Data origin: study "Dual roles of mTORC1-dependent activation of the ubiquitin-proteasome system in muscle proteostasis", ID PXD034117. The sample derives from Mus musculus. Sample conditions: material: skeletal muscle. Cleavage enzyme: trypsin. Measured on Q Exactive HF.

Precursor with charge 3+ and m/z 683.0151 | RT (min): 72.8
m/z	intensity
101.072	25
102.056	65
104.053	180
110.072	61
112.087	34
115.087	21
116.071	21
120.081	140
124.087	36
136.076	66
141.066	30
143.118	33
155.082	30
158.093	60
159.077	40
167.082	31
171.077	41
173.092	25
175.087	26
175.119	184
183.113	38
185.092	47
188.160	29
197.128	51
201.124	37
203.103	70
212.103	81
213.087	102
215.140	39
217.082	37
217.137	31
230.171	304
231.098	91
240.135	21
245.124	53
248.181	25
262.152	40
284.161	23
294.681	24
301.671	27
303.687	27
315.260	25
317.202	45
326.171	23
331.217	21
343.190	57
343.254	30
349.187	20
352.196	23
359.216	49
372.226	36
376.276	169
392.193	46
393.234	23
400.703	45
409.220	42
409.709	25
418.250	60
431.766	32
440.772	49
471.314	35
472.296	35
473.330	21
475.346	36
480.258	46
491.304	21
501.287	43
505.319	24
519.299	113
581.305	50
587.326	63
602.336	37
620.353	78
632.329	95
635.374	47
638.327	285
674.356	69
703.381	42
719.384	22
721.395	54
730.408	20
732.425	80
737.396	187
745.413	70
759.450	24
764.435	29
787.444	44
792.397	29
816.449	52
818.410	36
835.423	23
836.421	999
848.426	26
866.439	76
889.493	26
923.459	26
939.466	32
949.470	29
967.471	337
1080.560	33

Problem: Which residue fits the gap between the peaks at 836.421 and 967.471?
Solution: Gap: 131.050 | Match: methionine (M) | Residue mass: 131.040

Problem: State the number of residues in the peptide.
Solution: Residues: 17.

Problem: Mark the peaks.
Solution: 175.119 y1 +R | 262.152 y2 +S | 409.220 y3 +F | 480.258 y4 +A | 581.305 y5 +T | 638.327 y6 +G | 737.396 y7 +V | 866.439 y8 +E | 317.202 b1 +(+229.16)-S | 418.250 b2 +T | 519.299 b3 +T | 620.353 b4 +T | 721.395 b5 +T | 836.421 b6 +D | 967.471 b7 +M | 158.093 y1-NH3 | 245.124 y2-NH3 | 392.193 y3-NH3 | 719.384 y7-H2O | 848.426 y8-H2O | 949.470 y9-H2O | 501.287 b3-H2O | 602.336 b4-H2O | 703.381 b5-H2O | 818.410 b6-H2O | 491.304 a3 | 939.466 a7 | 141.066 internal-GT-H2O | 155.082 internal-TA-H2O | 159.077 internal-GT | 173.092 internal-TA | 185.092 internal-TT-H2O | 197.128 internal-IT-H2O | 203.103 internal-TT | 213.087 internal-TE-H2O | 215.140 internal-IT | 217.082 internal-TD | 231.098 internal-TE | 102.056 imm. E | 104.053 imm. M | 112.087 imm. R-NH3 | 120.081 imm. F | 230.171 intact tag

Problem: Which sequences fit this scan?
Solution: (+229.16)-STTTTDMITEVGTAFSR, 99%

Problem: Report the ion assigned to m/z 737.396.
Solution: m/z 737.396 is due to y7, that is, the last 7 residues (VGTAFSR), charge 1+.